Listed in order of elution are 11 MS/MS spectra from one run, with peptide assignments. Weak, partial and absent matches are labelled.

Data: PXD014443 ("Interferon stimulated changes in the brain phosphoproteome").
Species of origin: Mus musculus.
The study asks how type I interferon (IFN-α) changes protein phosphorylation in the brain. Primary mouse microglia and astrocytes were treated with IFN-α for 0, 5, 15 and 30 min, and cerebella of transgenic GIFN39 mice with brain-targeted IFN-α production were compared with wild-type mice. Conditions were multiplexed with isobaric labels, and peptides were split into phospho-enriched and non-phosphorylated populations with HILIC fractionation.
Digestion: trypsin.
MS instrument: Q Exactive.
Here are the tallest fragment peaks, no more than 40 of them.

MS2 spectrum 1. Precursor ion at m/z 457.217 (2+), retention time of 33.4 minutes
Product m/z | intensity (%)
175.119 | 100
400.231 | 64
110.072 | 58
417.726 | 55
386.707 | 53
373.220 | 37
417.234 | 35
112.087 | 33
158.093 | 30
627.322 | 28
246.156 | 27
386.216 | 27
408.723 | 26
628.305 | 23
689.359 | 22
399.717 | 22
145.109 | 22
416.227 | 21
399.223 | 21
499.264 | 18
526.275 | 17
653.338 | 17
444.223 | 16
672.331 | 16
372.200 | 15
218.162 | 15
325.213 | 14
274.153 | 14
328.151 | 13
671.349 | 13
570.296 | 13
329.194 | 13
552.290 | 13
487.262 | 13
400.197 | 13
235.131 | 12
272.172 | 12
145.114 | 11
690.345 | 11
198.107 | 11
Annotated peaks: y1 +R 175.119, y4 +PGA 400.231, y5 +S 487.262, b1 +(+144.10)-T 246.156, y1-NH3 158.093, y5-H2O++ 235.131, b2-H3PO4 329.194, b3-H3PO4 416.227, b5-H3PO4 570.296, a1 218.162, immonium R-NH3 112.087, tag ion 145.109
Putative peptide: (+144.10)-TT(+79.97)SPGAR
Confidence in the match: 0.55
Could also be: (+144.10)-TTS(+79.97)PGAR 0.25; (+144.10)-T(+79.97)TSPGAR 0.15

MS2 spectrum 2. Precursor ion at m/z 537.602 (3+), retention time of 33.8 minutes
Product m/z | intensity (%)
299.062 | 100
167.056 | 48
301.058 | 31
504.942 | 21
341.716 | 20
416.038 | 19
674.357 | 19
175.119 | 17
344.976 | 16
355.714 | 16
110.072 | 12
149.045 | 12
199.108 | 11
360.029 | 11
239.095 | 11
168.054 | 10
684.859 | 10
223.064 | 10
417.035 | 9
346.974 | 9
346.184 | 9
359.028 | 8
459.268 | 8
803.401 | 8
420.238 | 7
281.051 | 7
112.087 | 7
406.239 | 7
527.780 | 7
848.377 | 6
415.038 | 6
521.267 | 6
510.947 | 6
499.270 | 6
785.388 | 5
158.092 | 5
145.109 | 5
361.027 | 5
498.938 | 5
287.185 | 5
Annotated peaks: y1 +R 175.119, y3 +GN 346.184, y4 +L 459.268, y6 +SQ 674.357, y7 +E 803.401, y1-NH3 158.092, y7-H2O 785.388, b3-H3PO4++ 287.185, b4-H3PO4++ 355.714, b5-H3PO4++ 420.238, b7-H3PO4++ 527.780, prec-H3PO4+++ 504.942, immonium H 110.072, immonium R-NH3 112.087, tag ion 145.109
Putative peptide: (+144.10)-S(+79.97)K(+144.10)SHESQLGNR
Confidence in the match: 0.55
Could also be: (+144.10)-SK(+144.10)S(+79.97)HESQLGNR 0.45

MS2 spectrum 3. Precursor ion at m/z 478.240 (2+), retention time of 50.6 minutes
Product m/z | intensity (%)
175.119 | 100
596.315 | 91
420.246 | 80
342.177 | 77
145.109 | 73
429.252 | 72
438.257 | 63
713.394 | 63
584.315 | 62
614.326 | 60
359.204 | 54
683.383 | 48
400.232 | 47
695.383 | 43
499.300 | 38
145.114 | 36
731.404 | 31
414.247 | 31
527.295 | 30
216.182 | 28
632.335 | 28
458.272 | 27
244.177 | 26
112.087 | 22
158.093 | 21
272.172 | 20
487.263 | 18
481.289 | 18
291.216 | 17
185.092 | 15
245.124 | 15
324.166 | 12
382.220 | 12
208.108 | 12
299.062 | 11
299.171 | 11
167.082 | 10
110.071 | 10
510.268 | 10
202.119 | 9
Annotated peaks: y1 +R 175.119, y3 +PS 359.204, y4 +V 458.272, b1 +(+144.10)-V 244.177, y1-NH3 158.093, y2-NH3 245.124, y3-NH3 342.177, y5-H3PO4 527.295, y6-H3PO4 614.326, b3-H3PO4 400.232, b4-H3PO4 499.300, b6-H3PO4 683.383, a1 216.182, prec-H3PO4++ 429.252, internal PS-H2O 167.082, internal PS 185.092, immonium R-NH3 112.087, tag ion 145.109
Putative peptide: (+144.10)-VSS(+79.97)VPSR
Confidence in the match: 0.95
Bonds covered: 4 of 6

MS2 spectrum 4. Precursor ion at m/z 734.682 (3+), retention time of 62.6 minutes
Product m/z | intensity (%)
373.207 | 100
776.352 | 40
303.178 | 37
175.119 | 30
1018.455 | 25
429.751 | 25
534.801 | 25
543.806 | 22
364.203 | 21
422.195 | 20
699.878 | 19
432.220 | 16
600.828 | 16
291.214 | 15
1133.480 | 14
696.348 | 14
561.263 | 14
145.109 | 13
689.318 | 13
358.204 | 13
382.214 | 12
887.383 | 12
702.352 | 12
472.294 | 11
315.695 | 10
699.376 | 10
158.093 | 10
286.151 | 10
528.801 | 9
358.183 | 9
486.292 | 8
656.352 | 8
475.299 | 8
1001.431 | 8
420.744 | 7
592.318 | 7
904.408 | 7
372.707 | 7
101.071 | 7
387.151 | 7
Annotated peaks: y1 +R 175.119, y2 +Q 303.178, y3 +E 432.220, y4 +E 561.263, y5 +Q 689.318, y6 +S 776.352, y7 +Q 904.408, y8 +N 1018.455, y9 +D 1133.480, b5++ 422.195, y1-NH3 158.093, y2-NH3 286.151, y7-NH3 887.383, y8-NH3 1001.431, b3-H3PO4 358.183, b4-H3PO4++ 315.695, b5-H3PO4++ 373.207, b6-H3PO4++ 429.751, b7-H3PO4++ 486.292, b8-H3PO4++ 543.806, b9-H3PO4++ 600.828, internal QEE 387.151, immonium Q 101.071, tag ion 145.109
Putative peptide: (+144.10)-GSS(+79.97)K(+144.10)DLLDNQSQEEQR
Confidence in the match: 0.55
Could also be: (+144.10)-GS(+79.97)SK(+144.10)DLLDNQSQEEQR 0.45

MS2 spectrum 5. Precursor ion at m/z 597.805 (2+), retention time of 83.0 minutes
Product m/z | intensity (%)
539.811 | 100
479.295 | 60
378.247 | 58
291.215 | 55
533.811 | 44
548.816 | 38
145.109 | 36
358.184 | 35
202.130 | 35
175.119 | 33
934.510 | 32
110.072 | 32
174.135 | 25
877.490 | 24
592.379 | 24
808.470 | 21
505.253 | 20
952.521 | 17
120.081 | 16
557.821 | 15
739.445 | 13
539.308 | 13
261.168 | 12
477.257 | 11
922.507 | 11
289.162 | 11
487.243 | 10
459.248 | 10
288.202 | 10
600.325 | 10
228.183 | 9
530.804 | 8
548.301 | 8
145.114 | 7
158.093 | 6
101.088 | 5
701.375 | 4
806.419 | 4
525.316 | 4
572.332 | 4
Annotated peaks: y1 +K(+144.10) 291.215, y2 +S 378.247, y3 +T 479.295, y4 +L 592.379, y5 +F 739.445, b1 +(+144.10)-G 202.130, b2 +S 289.162, y6-H3PO4 808.470, b3-H3PO4 358.184, b4-H3PO4 505.253, b7-H3PO4 806.419, a1 174.135, a2 261.168, prec-H3PO4++ 548.816, immonium F 120.081, tag ion 145.109
Putative peptide: (+144.10)-GSS(+79.97)FLTSK(+144.10)
Confidence in the match: 0.99
Bonds covered: 7 of 7

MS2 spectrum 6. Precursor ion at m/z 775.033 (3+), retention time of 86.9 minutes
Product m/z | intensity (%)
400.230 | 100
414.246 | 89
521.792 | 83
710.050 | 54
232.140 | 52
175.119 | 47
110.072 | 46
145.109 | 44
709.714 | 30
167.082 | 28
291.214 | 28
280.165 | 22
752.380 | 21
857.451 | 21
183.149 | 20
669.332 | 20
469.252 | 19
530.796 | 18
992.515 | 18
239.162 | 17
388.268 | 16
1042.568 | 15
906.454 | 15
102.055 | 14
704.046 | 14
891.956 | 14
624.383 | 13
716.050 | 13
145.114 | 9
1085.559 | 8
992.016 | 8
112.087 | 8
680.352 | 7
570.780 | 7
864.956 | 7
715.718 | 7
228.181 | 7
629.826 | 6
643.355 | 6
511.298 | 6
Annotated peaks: y1 +R 175.119, y4 +PAG 400.230, y9++ 570.780, b1 +(+144.10)-S 232.140, y5-H3PO4 469.252, y7-H3PO4 669.332, y9-H3PO4 1042.568, y9-H3PO4++ 521.792, y11-H3PO4++ 629.826, y12-H3PO4++ 680.352, y14-H3PO4++ 752.380, y16-H3PO4++ 857.451, b3-H3PO4 414.246, b4-H3PO4 511.298, b5-H3PO4 624.383, b10-H3PO4 1085.559, immonium E 102.055, immonium R-NH3 112.087, tag ion 145.109
Putative peptide: (+144.10)-SLS(+79.97)PLSGTTDTK(+144.10)AES(+79.97)PAGR
Confidence in the match: 0.90
Could also be: (+144.10)-S(+79.97)LSPLSGTTDTK(+144.10)AES(+79.97)PAGR 0.10
Bonds covered: 4 of 18

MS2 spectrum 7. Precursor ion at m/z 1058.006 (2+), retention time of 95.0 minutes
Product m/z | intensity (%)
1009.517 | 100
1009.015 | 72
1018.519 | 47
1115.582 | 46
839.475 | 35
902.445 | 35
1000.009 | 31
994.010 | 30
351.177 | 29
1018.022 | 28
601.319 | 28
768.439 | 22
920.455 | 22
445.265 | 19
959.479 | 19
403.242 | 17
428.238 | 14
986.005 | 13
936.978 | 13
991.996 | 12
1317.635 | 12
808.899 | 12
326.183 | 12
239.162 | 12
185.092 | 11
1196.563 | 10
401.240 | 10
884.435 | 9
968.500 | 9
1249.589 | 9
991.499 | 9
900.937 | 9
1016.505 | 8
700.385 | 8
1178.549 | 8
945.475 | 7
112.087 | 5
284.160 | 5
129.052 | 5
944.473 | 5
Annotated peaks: y4 401.240, y8 768.439, y9 +A 839.475, y10 +E 968.500, y11 +F 1115.582, y13 +SD 1317.635, b3 +(+144.10)-GSR 445.265, b3-NH3 428.238, b5-H3PO4 601.319, b6-H3PO4 700.385, b8-H3PO4 902.445, b10-H3PO4 1178.549, b11-H3PO4 1249.589, b15-H3PO4++ 808.899, b17-H3PO4++ 900.937, prec-H3PO4++ 1009.015, internal PS 185.092, internal PSV 284.160, immonium R-NH3 112.087, prec-H3PO4++ isotope 1009.517
Putative peptide: (+144.10)-GSRSS(+79.97)VSDFEAPGGRPSVV
Confidence in the match: 0.50
Could also be: (+144.10)-GSRS(+79.97)SVSDFEAPGGRPSVV 0.35

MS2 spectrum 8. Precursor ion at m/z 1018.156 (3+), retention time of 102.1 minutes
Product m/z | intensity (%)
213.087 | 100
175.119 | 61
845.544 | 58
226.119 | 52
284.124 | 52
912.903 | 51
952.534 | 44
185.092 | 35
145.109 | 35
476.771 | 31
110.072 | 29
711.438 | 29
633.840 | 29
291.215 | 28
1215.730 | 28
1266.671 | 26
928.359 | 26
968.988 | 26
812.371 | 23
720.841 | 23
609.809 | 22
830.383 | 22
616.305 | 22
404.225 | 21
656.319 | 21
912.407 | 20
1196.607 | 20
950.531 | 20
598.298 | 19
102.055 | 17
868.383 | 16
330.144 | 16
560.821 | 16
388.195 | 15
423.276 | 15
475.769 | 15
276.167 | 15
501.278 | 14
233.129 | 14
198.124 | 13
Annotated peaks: y1 +K(+144.10) 291.215, y5 845.544, y5++ 423.276, y9 1215.730, b3-H3PO4 388.195, b4-H3PO4 501.278, b5-H3PO4 616.305, b7-H2O 928.359, tag ion 145.109
Putative peptide: (+144.10)-SSS(+79.97)LDMTPYSTPQMSPATTPANK(+144.10)K(+144.10)
Confidence in the match: 0.35
Could also be: (+144.10)-SS(+79.97)SLDMTPYSTPQMSPATTPANK(+144.10)K(+144.10) 0.30; (+144.10)-S(+79.97)SSLDMTPYSTPQMSPATTPANK(+144.10)K(+144.10) 0.20

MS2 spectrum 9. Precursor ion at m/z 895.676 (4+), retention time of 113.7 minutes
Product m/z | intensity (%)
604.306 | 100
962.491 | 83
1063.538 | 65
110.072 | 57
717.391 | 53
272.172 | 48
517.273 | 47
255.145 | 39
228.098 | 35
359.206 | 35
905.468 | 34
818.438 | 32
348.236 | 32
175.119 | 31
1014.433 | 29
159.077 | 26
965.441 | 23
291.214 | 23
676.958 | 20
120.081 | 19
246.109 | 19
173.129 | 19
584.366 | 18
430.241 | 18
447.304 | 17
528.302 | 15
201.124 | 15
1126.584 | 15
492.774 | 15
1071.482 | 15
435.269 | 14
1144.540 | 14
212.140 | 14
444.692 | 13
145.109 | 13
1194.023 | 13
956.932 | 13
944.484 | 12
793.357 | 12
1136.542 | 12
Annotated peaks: y1 +R 175.119, y2 +P 272.172, y3 +S 359.206, y4 +A 430.241, y5 +S 517.273, y6 +S 604.306, y7 +L 717.391, y8 +T 818.438, y9 +S 905.468, y10 +G 962.491, y11 +T 1063.538, b6++ 444.692, y2-NH3 255.145, y10-H2O 944.484, b4-H3PO4 528.302, b10-H3PO4 1136.542, b18-H2O++ 1014.433, b22-NH3++ 1194.023, internal TG 159.077, internal SL-CO 173.129, internal SL 201.124, internal TGS-H2O 228.098, internal TGS 246.109, immonium H 110.072, immonium F 120.081, tag ion 145.109
Putative peptide: (+144.10)-ARSS(+79.97)FDSSTAENHSLSGSLTGSLTGSTLSSASPR
Confidence in the match: 0.40
Could also be: (+144.10)-ARS(+79.97)SFDSSTAENHSLSGSLTGSLTGSTLSSASPR 0.30; (+144.10)-ARSSFDS(+79.97)STAENHSLSGSLTGSLTGSTLSSASPR 0.05

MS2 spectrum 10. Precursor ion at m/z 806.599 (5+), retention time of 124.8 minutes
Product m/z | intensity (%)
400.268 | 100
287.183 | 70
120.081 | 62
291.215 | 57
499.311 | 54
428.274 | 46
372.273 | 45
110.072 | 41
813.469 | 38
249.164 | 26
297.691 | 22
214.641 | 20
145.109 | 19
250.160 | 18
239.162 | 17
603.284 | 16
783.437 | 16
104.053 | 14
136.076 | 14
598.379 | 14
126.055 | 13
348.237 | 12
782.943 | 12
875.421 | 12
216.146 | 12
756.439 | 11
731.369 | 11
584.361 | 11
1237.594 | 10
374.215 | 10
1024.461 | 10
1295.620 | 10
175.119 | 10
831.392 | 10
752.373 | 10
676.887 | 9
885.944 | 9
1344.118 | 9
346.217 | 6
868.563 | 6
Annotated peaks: y1 +K(+144.10) 291.215, y2 +H 428.274, y2++ 214.641, y3 +A 499.311, y3++ 250.160, y4 +V 598.379, y7 +GGT 813.469, b1 +(+144.10)-A 216.146, b2 +A 287.183, b3 +I 400.268, b19+++ 752.373, a3 372.273, immonium M 104.053, immonium H 110.072, immonium F 120.081, immonium Y 136.076, tag ion 145.109
Putative peptide: (+144.10)-AAIPPPVYEEPDRPRS(+79.97)PTGPSNSFLANMGGTVAHK(+144.10)
Confidence in the match: 0.50
Could also be: (+144.10)-AAIPPPVYEEPDRPRSPTGPSNS(+79.97)FLANMGGTVAHK(+144.10) 0.10; (+144.10)-AAIPPPVYEEPDRPRSPTGPS(+79.97)NSFLANMGGTVAHK(+144.10) 0.10; (+144.10)-AAIPPPVY(+79.97)EEPDRPRSPTGPSNSFLANMGGTVAHK(+144.10) 0.10

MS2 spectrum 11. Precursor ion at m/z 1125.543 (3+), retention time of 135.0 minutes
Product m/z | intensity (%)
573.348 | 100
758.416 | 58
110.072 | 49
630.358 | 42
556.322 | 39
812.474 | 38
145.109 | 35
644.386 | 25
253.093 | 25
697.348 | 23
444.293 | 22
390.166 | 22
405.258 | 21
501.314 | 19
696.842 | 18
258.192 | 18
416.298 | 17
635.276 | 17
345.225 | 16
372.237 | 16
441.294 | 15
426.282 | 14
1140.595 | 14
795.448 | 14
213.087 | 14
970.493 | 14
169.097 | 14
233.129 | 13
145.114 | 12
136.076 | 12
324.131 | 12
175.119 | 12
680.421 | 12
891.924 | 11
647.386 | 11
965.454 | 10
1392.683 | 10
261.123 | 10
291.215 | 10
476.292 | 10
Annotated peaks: y2 +K(+144.10)N 405.258, y3 +A 476.292, y4 +P 573.348, y5 +A 644.386, y7 +PA 812.474, b1 +(+144.10)-L 258.192, b2 +S 345.225, b3 +V 444.293, b4 +G 501.314, b5 +E 630.358, b6 +Q 758.416, b8 +PD 970.493, b10 +VA 1140.595, b12 +HD 1392.683, b12++ 696.842, y4-NH3 556.322, y7-NH3 795.448, b3-H2O 426.282, a3 416.298, internal PA 169.097, internal PD 213.087, internal PY-CO 233.129, internal HD 253.093, internal PY 261.123, internal AHD 324.131, internal PYE 390.166, internal PAK(+144.10) 441.294, internal PDVAHD 635.276, internal PAAPAK(+144.10) 680.421, immonium H 110.072, immonium Y 136.076, tag ion 145.109, b12++ isotope 697.348
Putative peptide: (+144.10)-LSVGEQPDVAHDPYEFLQS(+79.97)PEPAAPAK(+144.10)N
Confidence in the match: 0.90
Could also be: (+144.10)-LSVGEQPDVAHDPY(+79.97)EFLQSPEPAAPAK(+144.10)N 0.10
Bonds covered: 14 of 27